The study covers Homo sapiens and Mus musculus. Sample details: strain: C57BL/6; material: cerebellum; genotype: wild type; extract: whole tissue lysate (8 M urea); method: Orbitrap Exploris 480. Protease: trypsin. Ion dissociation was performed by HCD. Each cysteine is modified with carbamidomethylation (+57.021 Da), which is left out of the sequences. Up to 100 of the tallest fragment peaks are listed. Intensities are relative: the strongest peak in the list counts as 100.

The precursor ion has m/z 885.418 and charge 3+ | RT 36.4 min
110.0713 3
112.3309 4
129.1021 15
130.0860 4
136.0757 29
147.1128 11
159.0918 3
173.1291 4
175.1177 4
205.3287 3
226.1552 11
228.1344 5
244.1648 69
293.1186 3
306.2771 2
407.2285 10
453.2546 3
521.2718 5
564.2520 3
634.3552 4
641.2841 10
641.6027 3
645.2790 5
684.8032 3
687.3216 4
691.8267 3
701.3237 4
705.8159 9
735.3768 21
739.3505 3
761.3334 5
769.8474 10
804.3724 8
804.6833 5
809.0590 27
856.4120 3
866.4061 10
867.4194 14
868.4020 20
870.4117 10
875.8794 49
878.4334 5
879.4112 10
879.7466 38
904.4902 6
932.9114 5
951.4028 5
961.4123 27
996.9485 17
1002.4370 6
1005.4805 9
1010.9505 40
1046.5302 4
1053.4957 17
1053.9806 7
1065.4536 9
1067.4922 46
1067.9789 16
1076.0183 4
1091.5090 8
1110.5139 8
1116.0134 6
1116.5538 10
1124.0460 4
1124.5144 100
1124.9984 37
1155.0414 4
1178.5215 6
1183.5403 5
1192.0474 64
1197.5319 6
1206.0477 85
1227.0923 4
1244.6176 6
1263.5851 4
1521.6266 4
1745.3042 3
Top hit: NDVCRPGRYYEQPDNGVLNYPK, 99%
Modified residues: only the fixed ones | Calculated mass: 2653.2343 Da | Share of listed intensity explained: 65% | Bonds covered: 13 of 21 | Precursor neutral mass: 2653.232 Da | Order taken from the database: N1-D2, V3-R5, P6-Y10, P13-D14
Matched peaks:
- 129.1021: y(1)-18
- 130.0860: y(1)-17
- 136.0757: imm Y
- 147.1128: y(1)
- 226.1552: y(2)-18
- 228.1344: internal-LN
- 244.1648: y(2)
- 407.2285: y(3)
- 521.2718: y(4)
- 634.3552: y(5)
- 641.2841: b(10)^2+
- 645.2790: b(5)
- 705.8159: b(11)^2+
- 761.3334: b(12)-17^2+
- 769.8474: b(12)^2+
- 809.0590: y(20)^3+
- 875.8794: b(14)^2+
- 879.4112: precursor-18^3+
- 879.7466: precursor-17^3+
- 904.4902: y(8)
- 932.9114: b(15)^2+
- 961.4123: b(16)^2+
- 1002.4370: b(17)-17^2+
- 1005.4805: y(17)^2+
- 1010.9505: b(17)^2+
- 1067.4922: b(18)^2+
- 1116.0134: b(19)-17^2+
- 1116.5538: y(10)
- 1124.5144: b(19)^2+
- 1155.0414: y(19)-17^2+
- 1197.5319: b(20)-17^2+
- 1206.0477: b(20)^2+
- 1244.6176: y(11)
- 1263.5851: b(10)-18